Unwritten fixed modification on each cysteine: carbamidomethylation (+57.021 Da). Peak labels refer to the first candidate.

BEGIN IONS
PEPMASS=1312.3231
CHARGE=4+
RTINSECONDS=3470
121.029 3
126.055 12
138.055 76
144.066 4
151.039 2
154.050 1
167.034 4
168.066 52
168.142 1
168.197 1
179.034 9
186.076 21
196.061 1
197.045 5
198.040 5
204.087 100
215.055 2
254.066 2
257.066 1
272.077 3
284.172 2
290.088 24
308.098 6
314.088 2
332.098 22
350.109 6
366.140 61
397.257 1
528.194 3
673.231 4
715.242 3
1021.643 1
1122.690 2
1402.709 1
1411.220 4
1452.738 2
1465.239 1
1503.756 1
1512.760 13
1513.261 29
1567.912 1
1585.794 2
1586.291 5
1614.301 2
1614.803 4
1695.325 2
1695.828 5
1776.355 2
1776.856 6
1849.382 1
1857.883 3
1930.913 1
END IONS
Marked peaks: {"284.172": "y(2)+", "397.257": "y(3)+", "1021.643": "y(9)+", "1122.690": "y(10)+", "1567.912": "y(14)+", "138.055": "HexNAc fragment", "144.066": "HexNAc fragment", "168.066": "HexNAc-2H2O", "186.076": "HexNAc-H2O", "204.087": "HexNAc", "290.088": "NeuGc-H2O", "308.098": "NeuGc", "366.140": "HexHexNAc", "528.194": "Hex2HexNAc", "1411.220": "Y0++", "1512.760": "Y1++", "1585.794": "Y1+Fuc++", "1614.301": "Y2++", "1695.325": "Y3++", "1776.355": "Y4++", "1513.261": "Y1++ isotope", "1586.291": "Y1+Fuc++ isotope", "1614.803": "Y2++ isotope", "1695.828": "Y3++ isotope", "1776.856": "Y4++ isotope"}
Rank 1: DLFTN[Glycan:HexNAc5Hex4Fuc1NeuGc2]QSDFADTTKDTPLTLTVLHK selected as M+1 (90%)
Modified residues: an N-glycan of composition HexNAc5Hex4Fuc1NeuGc2 on N5 | Monoisotopic mass: 5244.2649 Da | Cleavages seen: 5 of 24 | Protein match: Corticosteroid-binding globulin (Serpina6, Q06770) | Residues: 316-340 | Taxon: Mus musculus | Order not fixed by the main ion series: D1-D11, T12-D15, P17-V22, H24-K25

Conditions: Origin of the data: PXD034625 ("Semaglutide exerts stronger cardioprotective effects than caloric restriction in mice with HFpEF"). Sample organism: Mus musculus. Sample details: material: blood plasma. Protein digestion was performed with trypsin. Fragmentation | HCD.